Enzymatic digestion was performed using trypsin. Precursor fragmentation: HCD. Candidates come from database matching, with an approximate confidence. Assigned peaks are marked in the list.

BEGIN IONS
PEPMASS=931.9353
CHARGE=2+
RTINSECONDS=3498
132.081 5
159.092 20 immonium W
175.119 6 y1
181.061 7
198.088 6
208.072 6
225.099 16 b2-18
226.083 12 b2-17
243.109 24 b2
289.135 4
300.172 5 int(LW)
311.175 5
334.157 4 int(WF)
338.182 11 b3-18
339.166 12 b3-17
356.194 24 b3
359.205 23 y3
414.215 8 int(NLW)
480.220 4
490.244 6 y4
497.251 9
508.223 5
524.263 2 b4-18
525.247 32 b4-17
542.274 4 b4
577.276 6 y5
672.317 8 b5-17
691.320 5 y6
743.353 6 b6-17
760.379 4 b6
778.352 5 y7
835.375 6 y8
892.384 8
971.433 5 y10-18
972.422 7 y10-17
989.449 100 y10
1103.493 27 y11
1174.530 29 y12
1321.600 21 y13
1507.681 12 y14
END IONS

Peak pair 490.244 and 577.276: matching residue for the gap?
The observed gap, 87.032, agrees with the residue mass of serine (S), 87.032.

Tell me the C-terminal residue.
R, arginine.

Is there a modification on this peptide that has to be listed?
No, none to report.

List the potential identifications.
QNLWFANPGGSNSMPSR
P(correct): 99%
Other possibilities: nothing close

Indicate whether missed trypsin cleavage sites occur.
None present.

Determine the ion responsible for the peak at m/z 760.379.
The peak at m/z 760.379 is the ion b6, which here means the first 6 residues (QNLWFA), charge 1+.

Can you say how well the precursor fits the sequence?
Compared with the calculated m/z (931.9338), the error amounts to +1.7 ppm.

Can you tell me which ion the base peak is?
Peak m/z 989.449 -> y10: the last 10 residues (PGGSNSMPSR), charge 1+.